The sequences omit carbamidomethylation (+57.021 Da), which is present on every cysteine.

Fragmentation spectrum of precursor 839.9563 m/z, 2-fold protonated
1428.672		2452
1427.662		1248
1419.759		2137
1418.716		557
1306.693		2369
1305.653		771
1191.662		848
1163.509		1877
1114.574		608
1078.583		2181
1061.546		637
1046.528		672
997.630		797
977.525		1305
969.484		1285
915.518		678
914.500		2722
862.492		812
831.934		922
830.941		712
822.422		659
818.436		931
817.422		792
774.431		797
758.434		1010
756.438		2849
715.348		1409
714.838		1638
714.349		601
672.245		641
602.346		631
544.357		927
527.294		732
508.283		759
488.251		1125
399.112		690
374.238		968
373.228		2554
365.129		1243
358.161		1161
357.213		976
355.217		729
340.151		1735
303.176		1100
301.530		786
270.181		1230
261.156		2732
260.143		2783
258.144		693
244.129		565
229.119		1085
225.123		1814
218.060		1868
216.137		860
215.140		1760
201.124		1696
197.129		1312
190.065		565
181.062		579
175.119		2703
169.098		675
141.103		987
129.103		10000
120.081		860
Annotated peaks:
129.103  y1-H2O
260.143  b2
261.156  y2
373.228  b3
1306.693  y12
1078.583  y10
1419.759  y13
977.525  y9
488.251  b4
357.213  y3-NH3
374.238  y3
1191.662  y11
862.492  y8
774.431  y14²⁺
817.422  b7
1305.653  b12
355.217  b3-H2O
830.941  prec-H2O²⁺
1061.546  y10-NH3
244.129  y2-NH3
Proposed peptide: MKIDLTDTTASKINK
Conf.: 99%
Mods: none
Elemental formula: C71H127N19O25S
Monoisotopic mass: 1677.8971 Da
Bonds covered: 9 of 14
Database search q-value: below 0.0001
Protein match: Glucose-6-phosphate dehydrogenase assembly protein OpcA (opcA, A0ABY6I6A0)
Position in protein: 1-15
Organism: Streptomyces peucetius
Precursor neutral mass: 1677.898 Da
Residues the ladder does not order: T8-K12, N14-K15

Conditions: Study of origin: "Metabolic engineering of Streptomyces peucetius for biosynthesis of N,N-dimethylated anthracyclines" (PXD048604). The analysed material came from Streptomyces peucetius subsp. caesius. Peptides were generated by digestion with trypsin. How were the spectra acquired? On Q Exactive HF, using HCD.